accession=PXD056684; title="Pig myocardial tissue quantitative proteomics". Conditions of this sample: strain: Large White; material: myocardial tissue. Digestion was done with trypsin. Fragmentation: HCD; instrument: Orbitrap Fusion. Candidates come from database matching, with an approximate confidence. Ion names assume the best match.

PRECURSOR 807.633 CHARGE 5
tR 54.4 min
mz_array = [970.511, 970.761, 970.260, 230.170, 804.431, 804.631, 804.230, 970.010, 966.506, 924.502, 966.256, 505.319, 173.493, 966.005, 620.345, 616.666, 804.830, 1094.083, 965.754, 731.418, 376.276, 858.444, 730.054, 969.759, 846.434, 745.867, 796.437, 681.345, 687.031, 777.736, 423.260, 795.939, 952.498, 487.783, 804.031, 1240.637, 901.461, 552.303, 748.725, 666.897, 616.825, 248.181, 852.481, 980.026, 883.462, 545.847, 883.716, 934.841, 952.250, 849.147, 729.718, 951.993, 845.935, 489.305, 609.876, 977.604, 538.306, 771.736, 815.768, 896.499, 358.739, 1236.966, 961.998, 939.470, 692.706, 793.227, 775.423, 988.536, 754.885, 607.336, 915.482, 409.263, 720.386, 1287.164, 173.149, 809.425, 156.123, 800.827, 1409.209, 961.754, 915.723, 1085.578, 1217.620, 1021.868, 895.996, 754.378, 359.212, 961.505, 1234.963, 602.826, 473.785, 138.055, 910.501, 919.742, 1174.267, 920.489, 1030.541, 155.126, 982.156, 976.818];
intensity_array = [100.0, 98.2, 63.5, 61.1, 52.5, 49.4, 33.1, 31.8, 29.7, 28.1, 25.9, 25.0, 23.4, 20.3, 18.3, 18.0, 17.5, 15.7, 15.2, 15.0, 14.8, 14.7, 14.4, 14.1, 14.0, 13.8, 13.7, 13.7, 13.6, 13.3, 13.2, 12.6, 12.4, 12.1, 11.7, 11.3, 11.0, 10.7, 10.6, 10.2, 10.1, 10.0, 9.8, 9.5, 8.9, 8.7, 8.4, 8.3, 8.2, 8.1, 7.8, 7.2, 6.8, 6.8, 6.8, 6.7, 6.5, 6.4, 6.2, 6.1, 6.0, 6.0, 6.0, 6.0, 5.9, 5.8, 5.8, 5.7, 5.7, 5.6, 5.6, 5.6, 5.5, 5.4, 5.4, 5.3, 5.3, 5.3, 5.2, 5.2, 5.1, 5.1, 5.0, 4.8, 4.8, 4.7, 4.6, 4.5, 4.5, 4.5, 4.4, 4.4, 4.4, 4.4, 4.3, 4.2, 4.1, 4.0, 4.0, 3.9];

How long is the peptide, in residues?
Residue count: 24.

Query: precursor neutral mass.
Computed: 4033.129 Da. Method: (m/z − 1.00728) × 5.

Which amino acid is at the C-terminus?
Lysine (K)

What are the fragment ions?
{"whole tag": 230.170, "parent-17^5 M+1": 804.431, "parent-17^5 M+2": 804.631, "parent-17^5": 804.230, "b9^2": 924.502, "y2": 505.319, "y3": 620.345, "b9^3": 616.666, "parent-17^5 M+3": 804.830, "y8^2": 731.418, "y1": 376.276, "b16^3": 858.444, "b12^3 M+1": 730.054, "b8^2": 745.867, "y9^2 M+1": 796.437, "b7^2": 681.345, "b11^3": 687.031, "b14^3": 777.736, "b3^2": 423.260, "y9^2": 795.939, "b4^2": 487.783, "parent-18^5": 804.031, "b17^3": 901.461, "b5^2": 552.303, "b13^3": 748.725, "y7^2": 666.897, "b6^2": 616.825, "y10^2": 852.481, "y13-17^2": 980.026, "y5^2": 545.847, "y18^3": 934.841, "b12^3": 729.718, "y4^2": 489.305, "y6^2": 609.876, "y4": 977.604, "y11^2 M+1": 896.499, "b2^2": 358.739, "b18^3": 939.470, "y13^2": 988.536, "b9-18^2": 915.482, "b16^2": 1287.164, "y11^2": 895.996, "b1": 359.212, "b19^3": 982.156}

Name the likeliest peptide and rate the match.
[TMT6plex]-EK[TMT6plex]EEEEEEK[TMT6plex]PNQGSIEENQIK[TMT6plex]DEK[TMT6plex]
Assignment confidence: high

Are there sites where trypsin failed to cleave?
2 (after K2 and K21).

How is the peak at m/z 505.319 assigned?
Ion y2 is the peak at m/z 505.319: the last 2 residues (EK), charge 1+.

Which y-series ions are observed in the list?
y1, y2, y3, y4, y5, y6, y7, y8, y9, y10, y11, y13 and y18.